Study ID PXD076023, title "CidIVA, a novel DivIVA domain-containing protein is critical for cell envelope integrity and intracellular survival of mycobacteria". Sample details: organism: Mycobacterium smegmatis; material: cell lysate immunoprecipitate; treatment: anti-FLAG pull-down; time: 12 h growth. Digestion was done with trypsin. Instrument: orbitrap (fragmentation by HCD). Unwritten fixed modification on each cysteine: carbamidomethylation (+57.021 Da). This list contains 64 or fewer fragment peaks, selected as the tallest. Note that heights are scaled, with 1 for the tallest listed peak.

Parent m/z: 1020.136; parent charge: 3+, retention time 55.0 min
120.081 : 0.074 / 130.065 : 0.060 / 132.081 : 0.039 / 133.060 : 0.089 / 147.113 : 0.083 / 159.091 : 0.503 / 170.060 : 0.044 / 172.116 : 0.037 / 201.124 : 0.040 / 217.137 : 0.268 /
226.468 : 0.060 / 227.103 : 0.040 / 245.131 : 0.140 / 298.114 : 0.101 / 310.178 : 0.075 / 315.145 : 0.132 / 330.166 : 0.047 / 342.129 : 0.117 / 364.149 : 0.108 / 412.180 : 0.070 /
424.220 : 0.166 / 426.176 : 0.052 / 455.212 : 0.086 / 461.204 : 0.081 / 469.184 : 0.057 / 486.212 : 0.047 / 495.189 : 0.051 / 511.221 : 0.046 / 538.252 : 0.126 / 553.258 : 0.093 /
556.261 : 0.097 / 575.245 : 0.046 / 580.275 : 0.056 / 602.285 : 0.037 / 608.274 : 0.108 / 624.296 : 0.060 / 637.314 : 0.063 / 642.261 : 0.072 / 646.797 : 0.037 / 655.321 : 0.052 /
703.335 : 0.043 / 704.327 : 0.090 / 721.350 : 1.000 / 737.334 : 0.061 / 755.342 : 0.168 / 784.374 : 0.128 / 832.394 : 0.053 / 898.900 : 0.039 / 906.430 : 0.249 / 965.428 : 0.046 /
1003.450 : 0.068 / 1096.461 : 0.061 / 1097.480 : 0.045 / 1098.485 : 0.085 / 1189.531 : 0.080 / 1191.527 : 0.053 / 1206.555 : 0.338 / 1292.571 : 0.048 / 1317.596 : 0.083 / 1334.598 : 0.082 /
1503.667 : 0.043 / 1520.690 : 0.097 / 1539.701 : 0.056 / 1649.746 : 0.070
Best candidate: MITDFFPEDITVEWQWNGQPAENYK
Match confidence: 99%
Formula: C141H196N32O43S | Monoisotopic mass: 3057.3855 Da | Cleavages seen: 16 of 24 | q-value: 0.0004 | Observed mass: 3057.386 Da
Labelled peaks:
120.081 : 0.074 <Imm-F> / 130.065 : 0.060 <?> / 132.081 : 0.039 <?> / 133.060 : 0.089 <?> / 147.113 : 0.083 <y1> / 159.091 : 0.503 <Imm-W> / 170.060 : 0.044 <?> / 172.116 : 0.037 <?> / 201.124 : 0.040 <int TV> / 217.137 : 0.268 <a2> /
226.468 : 0.060 <?> / 227.103 : 0.040 <int PE> / 245.131 : 0.140 <b2> / 298.114 : 0.101 <?> / 310.178 : 0.075 <y2> / 315.145 : 0.132 <int WQ> / 330.166 : 0.047 <int ITD> / 342.129 : 0.117 <int PED> / 364.149 : 0.108 <int TDF> / 412.180 : 0.070 <int PAEN> /
424.220 : 0.166 <y3> / 426.176 : 0.052 <?> / 455.212 : 0.086 <int PEDI> / 461.204 : 0.081 <b4> / 469.184 : 0.057 <?> / 486.212 : 0.047 <int QWNG> / 495.189 : 0.051 <?> / 511.221 : 0.046 <int TDFF> / 538.252 : 0.126 <?> / 553.258 : 0.093 <y4> /
556.261 : 0.097 <int PEDIT> / 575.245 : 0.046 <int PAENY> / 580.275 : 0.056 <a5> / 602.285 : 0.037 <?> / 608.274 : 0.108 <b5> / 624.296 : 0.060 <y5> / 637.314 : 0.063 <?> / 642.261 : 0.072 <?> / 646.797 : 0.037 <?> / 655.321 : 0.052 <?> /
703.335 : 0.043 <y6-H2O> / 704.327 : 0.090 <y6-NH3> / 721.350 : 1.000 <y6> / 737.334 : 0.061 <b6-H2O> / 755.342 : 0.168 <b6> / 784.374 : 0.128 <?> / 832.394 : 0.053 <y7-NH3> / 898.900 : 0.039 <?> / 906.430 : 0.249 <y8> / 965.428 : 0.046 <?> /
1003.450 : 0.068 <y9-NH3> / 1096.461 : 0.061 <b9> / 1097.480 : 0.045 <?> / 1098.485 : 0.085 <?> / 1189.531 : 0.080 <y10-NH3> / 1191.527 : 0.053 <b10-H2O> / 1206.555 : 0.338 <y10> / 1292.571 : 0.048 <b11-H2O> / 1317.596 : 0.083 <y11-NH3> / 1334.598 : 0.082 <y11> /
1503.667 : 0.043 <y12-NH3> / 1520.690 : 0.097 <y12> / 1539.701 : 0.056 <?> / 1649.746 : 0.070 <y13>